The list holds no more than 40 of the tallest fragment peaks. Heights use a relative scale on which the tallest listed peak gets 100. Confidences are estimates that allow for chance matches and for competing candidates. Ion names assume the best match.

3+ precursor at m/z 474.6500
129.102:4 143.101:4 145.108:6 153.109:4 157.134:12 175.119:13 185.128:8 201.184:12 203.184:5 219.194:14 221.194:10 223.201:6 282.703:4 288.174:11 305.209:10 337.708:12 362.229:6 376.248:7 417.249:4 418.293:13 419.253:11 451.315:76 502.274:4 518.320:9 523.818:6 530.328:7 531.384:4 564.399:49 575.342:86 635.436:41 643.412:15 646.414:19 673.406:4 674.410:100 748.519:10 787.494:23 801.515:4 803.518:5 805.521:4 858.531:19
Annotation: y1+ at 451.315; y2+ at 564.399; y2++ at 282.703; y3+ at 635.436; y4+ at 748.519; b1+ at 362.229; b2+ at 419.253; b3+ at 518.320; b4+ at 575.342; b5+ at 674.410; b6+ at 787.494; b7+ at 858.531; a5+ at 646.414; int. IA-CO at 157.134; int. IA at 185.128; whole tag at 305.209
ID: (itraq8)-GGVGVIAIK(itraq8)
P(correct): 99%
PTMs: an iTRAQ 8-plex tag on the N-terminus and an iTRAQ 8-plex tag on K9
Molecular formula: C51[13C]14H116N16[15N]2O16
Calculated mass: 1420.9227 Da
Error: +3.8 ppm
Share of listed intensity explained: 73%
Bonds covered: 8 of 8
Source protein: DNA topoisomerase (ATP-hydrolyzing) (PTTT1_LOCUS42952, A0A8J9SGA2)
Protein positions: 736-744
Measured neutral mass: 1420.928 Da
Order not fixed by the main ion series: none

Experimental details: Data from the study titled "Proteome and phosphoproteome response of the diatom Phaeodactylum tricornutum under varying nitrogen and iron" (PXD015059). Origin (species): Phaeodactylum tricornutum. The sample: material: cells. The digest was prepared with trypsin. The instrument in this experiment was LTQ Orbitrap Velos.